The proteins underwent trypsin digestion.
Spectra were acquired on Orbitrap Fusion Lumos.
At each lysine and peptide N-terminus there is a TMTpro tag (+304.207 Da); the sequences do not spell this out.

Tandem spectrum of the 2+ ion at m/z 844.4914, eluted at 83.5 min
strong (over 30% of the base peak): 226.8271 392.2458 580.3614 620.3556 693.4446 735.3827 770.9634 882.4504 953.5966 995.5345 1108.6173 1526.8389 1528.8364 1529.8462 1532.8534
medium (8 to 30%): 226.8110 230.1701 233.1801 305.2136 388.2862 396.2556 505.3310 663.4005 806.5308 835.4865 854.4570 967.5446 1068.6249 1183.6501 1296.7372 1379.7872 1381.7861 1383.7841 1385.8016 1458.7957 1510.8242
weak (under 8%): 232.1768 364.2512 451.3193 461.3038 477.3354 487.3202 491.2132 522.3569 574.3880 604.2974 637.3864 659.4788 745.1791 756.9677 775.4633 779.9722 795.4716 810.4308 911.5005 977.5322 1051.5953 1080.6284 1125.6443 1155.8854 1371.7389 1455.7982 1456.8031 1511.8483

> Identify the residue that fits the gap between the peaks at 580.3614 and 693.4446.
The residue mass of leucine or isoleucine (L/I) is 113.0841, which matches the gap of 113.0832.

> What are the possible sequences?
SLDDFLIKQ[Deamidated] (prob. 99%)

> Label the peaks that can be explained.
[(305.21, "cleaved tag"), (364.25, "a1"), (392.25, "b1"), (477.34, "a2"), (487.32, "b2-18"), (491.21, "internal LDDF"), (505.33, "b2"), (580.36, "y2"), (620.36, "b3"), (659.48, "internal LIK"), (693.44, "y3"), (735.38, "b4"), (770.96, "b8(2+)"), (806.53, "y4"), (835.49, "prec-18(2+)"), (854.46, "a5"), (882.45, "b5"), (953.60, "y5"), (967.54, "a6"), (977.53, "b6-18"), (995.53, "b6"), (1051.60, "y6-17"), (1068.62, "y6"), (1080.63, "a7"), (1108.62, "b7"), (1183.65, "y7"), (1296.74, "y8")]

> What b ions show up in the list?
b1, b2, b3, b4, b5, b6, b7 and b8.

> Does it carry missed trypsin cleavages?
1; cleavage was missed after K8.

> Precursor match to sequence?
Taking 844.4917 as the calculated m/z, the error equals -0.4 ppm.